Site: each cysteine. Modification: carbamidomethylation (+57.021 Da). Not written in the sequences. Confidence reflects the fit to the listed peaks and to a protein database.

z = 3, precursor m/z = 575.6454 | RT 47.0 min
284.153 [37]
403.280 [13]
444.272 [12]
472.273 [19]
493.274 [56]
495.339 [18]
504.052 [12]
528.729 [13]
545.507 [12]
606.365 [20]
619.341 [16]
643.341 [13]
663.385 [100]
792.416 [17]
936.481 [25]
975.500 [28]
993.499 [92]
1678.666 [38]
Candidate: STLLGFLGGSEGLFAQK (99%)
Intensity explained: 69%; Cleavages seen: 8 of 16; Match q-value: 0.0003; Precursor neutral mass: 1723.914 Da; Residues the ladder does not order: S1-G5, G9-S10, F14-K17
Assigned peaks: 472.273: b5; 493.274: y4; 606.365: y5; 619.341: b6; 663.385: y6; 792.416: y7; 936.481: y9; 975.500: y10-H2O; 993.499: y10

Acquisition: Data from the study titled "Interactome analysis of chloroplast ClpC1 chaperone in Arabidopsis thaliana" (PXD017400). The analysed material came from Arabidopsis thaliana. Digested with trypsin. The peptides were measured on Q Exactive.